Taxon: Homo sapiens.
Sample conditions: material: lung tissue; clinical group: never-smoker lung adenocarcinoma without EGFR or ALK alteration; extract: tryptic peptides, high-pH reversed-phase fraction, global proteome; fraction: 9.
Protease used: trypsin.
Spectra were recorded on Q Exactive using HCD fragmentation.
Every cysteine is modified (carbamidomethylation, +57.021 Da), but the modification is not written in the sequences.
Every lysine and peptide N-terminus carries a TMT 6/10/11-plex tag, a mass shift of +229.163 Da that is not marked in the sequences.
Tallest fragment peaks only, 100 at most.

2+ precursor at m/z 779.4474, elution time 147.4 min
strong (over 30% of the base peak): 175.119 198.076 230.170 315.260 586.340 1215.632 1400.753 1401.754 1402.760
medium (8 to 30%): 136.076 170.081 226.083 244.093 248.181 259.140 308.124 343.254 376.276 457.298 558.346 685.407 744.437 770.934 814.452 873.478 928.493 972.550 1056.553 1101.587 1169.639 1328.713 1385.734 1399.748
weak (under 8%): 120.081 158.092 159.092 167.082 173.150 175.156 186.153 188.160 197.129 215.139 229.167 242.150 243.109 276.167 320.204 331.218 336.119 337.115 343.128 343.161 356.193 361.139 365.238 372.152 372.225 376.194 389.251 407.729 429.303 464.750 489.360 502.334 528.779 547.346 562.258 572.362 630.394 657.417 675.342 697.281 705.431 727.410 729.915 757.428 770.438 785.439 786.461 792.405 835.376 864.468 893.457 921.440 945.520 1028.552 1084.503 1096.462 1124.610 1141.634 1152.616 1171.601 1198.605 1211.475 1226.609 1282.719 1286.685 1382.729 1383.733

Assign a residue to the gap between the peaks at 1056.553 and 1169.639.
The residue matching the gap of 113.086 is leucine or isoleucine (L/I), residue mass 113.084.

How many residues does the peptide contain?
11 residues.

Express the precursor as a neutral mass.
In daltons, 1556.880, from (m/z − 1.00728) × 2.

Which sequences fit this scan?
INEVENQILTR [fairly high]

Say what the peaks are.
y1-NH3 at 158.092, y1 at 175.119, LT-H2O internal at 197.129, LT internal at 215.139, NE-H2O internal at 226.083, tag ion at 230.170, QI internal at 242.150, NQ internal at 243.109, NE internal at 244.093, y2-NH3 at 259.140, y2 at 276.167, a1 at 315.260, NEV internal at 343.161, b1 at 343.254, NQI internal at 356.193, ENQ internal at 372.152, y3-NH3 at 372.225, y3 at 389.251, a2 at 429.303, b2 at 457.298, y4 at 502.334, a3 at 558.346, b3 at 586.340, y5 at 630.394, a4 at 657.417, b4 at 685.407, y6-NH3 at 727.410, y6 at 744.437, p-H2O(2+) at 770.438, p-NH3(2+) at 770.934, a5 at 786.461, b5 at 814.452, y7 at 873.478, b6 at 928.493, y8 at 972.550, a7 at 1028.552, b7 at 1056.553, y9 at 1101.587, a8 at 1141.634, b8-NH3 at 1152.616, b8 at 1169.639, y10-NH3 at 1198.605, y10 at 1215.632, b9 at 1282.719

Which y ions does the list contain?
y1, y2, y3, y4, y5, y6, y7, y8, y9 and y10.